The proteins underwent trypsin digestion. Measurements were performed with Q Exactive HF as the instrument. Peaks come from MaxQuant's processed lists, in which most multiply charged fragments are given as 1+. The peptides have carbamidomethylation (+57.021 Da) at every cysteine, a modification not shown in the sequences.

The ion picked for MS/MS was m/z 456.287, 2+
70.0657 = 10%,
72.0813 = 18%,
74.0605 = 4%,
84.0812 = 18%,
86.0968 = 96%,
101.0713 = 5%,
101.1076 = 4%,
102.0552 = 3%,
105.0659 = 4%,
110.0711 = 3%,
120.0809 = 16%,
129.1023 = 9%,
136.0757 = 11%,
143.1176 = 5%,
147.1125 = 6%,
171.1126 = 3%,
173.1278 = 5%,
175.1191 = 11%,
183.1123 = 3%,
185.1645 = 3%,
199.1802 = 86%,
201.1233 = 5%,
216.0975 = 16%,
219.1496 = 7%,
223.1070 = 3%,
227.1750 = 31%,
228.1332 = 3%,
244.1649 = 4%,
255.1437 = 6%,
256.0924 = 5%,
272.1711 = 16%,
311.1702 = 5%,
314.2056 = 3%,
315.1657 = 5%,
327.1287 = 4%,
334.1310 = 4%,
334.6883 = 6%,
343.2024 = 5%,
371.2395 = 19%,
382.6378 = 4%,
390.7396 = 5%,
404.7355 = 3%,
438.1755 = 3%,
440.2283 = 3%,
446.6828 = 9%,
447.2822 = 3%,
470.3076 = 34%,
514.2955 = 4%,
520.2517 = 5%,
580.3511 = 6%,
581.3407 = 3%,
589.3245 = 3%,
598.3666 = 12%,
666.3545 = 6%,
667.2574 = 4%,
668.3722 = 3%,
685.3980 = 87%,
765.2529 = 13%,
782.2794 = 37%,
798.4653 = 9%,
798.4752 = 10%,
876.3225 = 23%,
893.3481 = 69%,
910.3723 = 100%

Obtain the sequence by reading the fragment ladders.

The neutral mass of the precursor (m/z 456.287, 2+) is 910.559 Da.

Stepping through the y ions from the C-terminus, beginning from water plus a proton (19.018):
y1 175.1191: +156.1013 = R
y2 272.1711: +97.0520 = P
y3 371.2395: +99.0684 = V
y4 470.3076: +99.0681 = V
y5 598.3666: +128.0590 = Q
y6 685.3980: +87.0314 = S
y7 798.4752: +113.0772 = L/I
Gap between the last y ion and the whole peptide (MH+): 113.09 = L/I

b ladder (N-terminus first), start = proton (1.007):
b2 227.1750: +226.1677 = perhaps L/I + L/I
b3 314.2056: +87.0306 = S

Matched to LLSQVVPR, 910.560 Da calc. The ladders do not distinguish L from I.

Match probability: 99%
Fragment annotation: {"y1": 175.1191, "y2": 272.1711, "y3": 371.2395, "y4": 470.3076, "y5": 598.3666, "y6": 685.3980, "y6²⁺": 343.2024, "y7": 798.4752, "b2": 227.1750, "b3": 314.2056, "y2-NH3": 255.1437, "y5-NH3": 581.3407, "y6-NH3": 668.3722, "y6-NH3²⁺": 334.6883, "y7-H2O²⁺": 390.7396, "a2": 199.1802, "prec-H2O²⁺": 447.2822, "internal-LS-CO": 173.1278, "internal-LS-H2O": 183.1123, "internal-LS": 201.1233, "internal-SQ": 216.0975, "internal-QV": 228.1332, "internal-SQV": 315.1657, "Imm-P": 70.0657, "Imm-V": 72.0813, "Imm-L/I": 86.0968, "Imm-Q": 101.0713}